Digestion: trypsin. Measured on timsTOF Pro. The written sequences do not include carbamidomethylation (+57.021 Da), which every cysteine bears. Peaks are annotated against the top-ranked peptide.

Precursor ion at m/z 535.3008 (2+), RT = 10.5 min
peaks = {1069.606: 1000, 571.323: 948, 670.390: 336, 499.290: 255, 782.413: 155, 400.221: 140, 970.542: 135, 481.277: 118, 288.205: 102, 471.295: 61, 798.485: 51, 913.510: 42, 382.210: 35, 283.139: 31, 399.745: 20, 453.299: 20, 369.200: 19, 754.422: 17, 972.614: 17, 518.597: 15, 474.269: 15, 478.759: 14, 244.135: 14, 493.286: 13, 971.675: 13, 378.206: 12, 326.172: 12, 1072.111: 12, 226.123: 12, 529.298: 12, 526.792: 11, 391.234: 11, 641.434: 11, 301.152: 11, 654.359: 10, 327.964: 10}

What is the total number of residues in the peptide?
Peptide length = 10 residues.

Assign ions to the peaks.
parent	1069.61
y5	571.32
y6	670.39
b5	499.29
b8	782.41
b4	400.22
y9	970.54
b5-H2O	481.28
y2	288.21
a5	471.30
y7	798.49
y8	913.51
b4-H2O	382.21
y7²⁺	399.75
y4	474.27
parent-NH3²⁺	526.79
y7-NH3²⁺	391.23
GDK internal	301.15

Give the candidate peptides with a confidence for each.
VGDKVPADLR
P(correct): 90%
Runners-up: none

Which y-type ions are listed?
y2, y4, y5, y6, y7, y8 and y9.

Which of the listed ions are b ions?
b4, b5 and b8.

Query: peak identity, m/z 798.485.
The peak at m/z 798.485 is assigned to y7, which represents the last 7 residues (KVPADLR), charge 1+.

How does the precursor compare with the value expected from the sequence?
We calculate m/z 535.3037, so the error is -5.3 ppm.